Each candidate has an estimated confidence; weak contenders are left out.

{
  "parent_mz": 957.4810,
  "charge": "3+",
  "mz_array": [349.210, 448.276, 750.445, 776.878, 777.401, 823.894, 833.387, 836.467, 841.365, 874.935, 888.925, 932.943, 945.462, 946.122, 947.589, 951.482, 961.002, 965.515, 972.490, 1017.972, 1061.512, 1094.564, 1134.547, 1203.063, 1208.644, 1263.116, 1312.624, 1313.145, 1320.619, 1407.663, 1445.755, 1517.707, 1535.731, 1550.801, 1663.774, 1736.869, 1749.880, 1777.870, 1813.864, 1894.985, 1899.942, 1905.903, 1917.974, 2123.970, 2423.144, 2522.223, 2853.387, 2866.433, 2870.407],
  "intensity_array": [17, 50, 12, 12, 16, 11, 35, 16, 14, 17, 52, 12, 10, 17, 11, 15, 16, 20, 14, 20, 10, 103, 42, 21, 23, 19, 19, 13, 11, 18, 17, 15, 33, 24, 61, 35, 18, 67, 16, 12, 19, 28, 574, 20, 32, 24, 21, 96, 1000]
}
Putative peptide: NREELDK(hib)YWSQQIEESTTVVTTK
Probability: 85%
Other candidates: anything else (15%)
Modifications: hydroxyisobutyrylation on K7
Formula: C124H196N32O46
Monoisotopic mass: 2869.3981 Da
Explained intensity: 60%
Cleavages seen: 11 of 22
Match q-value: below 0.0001
Source protein: Keratin, type I cytoskeletal 18 (Krt18, P05784)
Residues: 256-278
Organism: Mus musculus
Order taken from the database: N1-K7, S16-V19, T21-K23
Peak assignments: 349.21 y3; 448.28 y4; 836.47 y8; 965.52 y9; 1094.56 y10; 1550.80 y14; 1736.87 y15; 1899.94 y16; 1134.55 b8; 1320.62 b9; 1407.66 b10; 1535.73 b11; 1663.77 b12; 888.93 b13++; 1905.90 b14; 1017.97 b15++; 2423.14 b19; 2522.22 b20; 1445.76 y13-H2O; 1517.71 b11-H2O; 1203.06 b19-H2O++; 951.48 precursor-H2O+++; 2870.41 precursor

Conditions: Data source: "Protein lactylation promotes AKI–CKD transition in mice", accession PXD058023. Organism(s): Mus musculus. Conditions of this sample: material: kidney. Peptides were produced with trypsin as the protease. Measured on timsTOF Pro. Where isotope peaks gave a fragment's charge, it was converted to its singly charged m/z.